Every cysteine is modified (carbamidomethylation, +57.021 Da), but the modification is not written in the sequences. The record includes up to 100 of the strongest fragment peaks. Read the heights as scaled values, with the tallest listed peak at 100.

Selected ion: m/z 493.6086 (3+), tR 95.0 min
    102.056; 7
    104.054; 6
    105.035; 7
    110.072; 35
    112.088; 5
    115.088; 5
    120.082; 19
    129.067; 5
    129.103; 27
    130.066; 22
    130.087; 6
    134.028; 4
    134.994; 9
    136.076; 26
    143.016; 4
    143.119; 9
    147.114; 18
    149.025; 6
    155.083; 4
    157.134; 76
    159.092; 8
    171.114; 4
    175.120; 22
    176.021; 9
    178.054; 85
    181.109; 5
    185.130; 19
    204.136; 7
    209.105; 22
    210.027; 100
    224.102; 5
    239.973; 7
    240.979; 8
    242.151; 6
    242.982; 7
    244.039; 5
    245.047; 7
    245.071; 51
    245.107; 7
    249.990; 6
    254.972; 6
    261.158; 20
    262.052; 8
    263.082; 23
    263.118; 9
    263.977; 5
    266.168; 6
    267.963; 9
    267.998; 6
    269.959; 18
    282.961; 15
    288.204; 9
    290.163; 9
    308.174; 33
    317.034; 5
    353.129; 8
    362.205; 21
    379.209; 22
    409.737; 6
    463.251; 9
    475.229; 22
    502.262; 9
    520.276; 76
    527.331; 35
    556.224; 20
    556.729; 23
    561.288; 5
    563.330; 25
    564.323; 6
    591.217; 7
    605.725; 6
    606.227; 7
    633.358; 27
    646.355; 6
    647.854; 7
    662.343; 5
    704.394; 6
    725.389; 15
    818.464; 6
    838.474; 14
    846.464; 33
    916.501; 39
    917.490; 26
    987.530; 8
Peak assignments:
y1 +K	147.114
y2 +G	204.136
y3 +G	261.158
y4 +T	362.205
y5 +T	463.251
y6 +G	520.276
y7 +I	633.358
y9 +PW	916.501
y10 +A	987.530
y13 2+ +GIH	647.854
y14 2+ +L	704.394
b2 +AL	185.130
b3 +G	242.151
b6 +IHA	563.330
b8 +PW	846.464
y1-H2O	129.103
y1-NH3	130.087
y6-H2O	502.262
y7-H2O 2+	308.174
a2	157.134
GIHA internal	379.209
imm. H	110.072
imm. W	159.092
ID: ALGIHAPWIGTTGGK
Posterior probability: 99%
PTMs: none | Elemental formula: C68H107N19O18 | Calculated mass: 1477.8041 Da | Precursor mass error: -0.1 ppm | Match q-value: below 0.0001 | Observed mass: 1477.804 Da

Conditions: Protein digestion was performed with trypsin. What were the spectra measured on? Q Exactive.